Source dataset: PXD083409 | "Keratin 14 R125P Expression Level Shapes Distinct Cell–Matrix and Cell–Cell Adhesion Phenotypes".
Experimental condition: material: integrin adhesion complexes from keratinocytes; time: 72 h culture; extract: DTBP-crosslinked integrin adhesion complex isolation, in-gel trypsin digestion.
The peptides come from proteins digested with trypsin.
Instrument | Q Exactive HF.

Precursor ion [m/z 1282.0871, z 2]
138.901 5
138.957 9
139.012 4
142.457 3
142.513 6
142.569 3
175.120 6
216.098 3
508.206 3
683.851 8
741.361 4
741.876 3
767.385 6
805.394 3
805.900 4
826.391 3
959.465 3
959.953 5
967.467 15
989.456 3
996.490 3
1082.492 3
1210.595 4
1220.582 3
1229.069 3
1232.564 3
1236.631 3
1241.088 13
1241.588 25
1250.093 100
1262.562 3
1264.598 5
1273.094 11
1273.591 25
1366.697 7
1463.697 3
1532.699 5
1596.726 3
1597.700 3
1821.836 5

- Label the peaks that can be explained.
  175.120: y1, 767.385: y6, 967.467: y8, 1082.492: y9, 1210.595: y10, 1366.697: y11, 683.851: y11++, 741.361: y12++, 805.394: y13++, 216.098: b2, 508.206: b4, 1596.726: b13, 1463.697: y12-H2O, 1532.699: b13-CH4SO, 1250.093: parent-CH4SO++, 1273.094: parent-H2O++, 1273.591: parent-NH3++, 805.900: y13++ iso1

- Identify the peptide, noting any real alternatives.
  SQYEVM(ox)AEQN(deam)RKDAEAWFTSR
Chance of being right: 95%

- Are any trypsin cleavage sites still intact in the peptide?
  2, on the C-terminal side of R11 and K12.

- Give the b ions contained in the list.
  b2, b4 and b13.

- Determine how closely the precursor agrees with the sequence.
  A theoretical m/z of 1282.0795 puts the error at +5.9 ppm.

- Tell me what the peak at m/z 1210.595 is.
  It is y10 at m/z 1210.595: the last 10 residues (KDAEAWFTSR), charge 1+.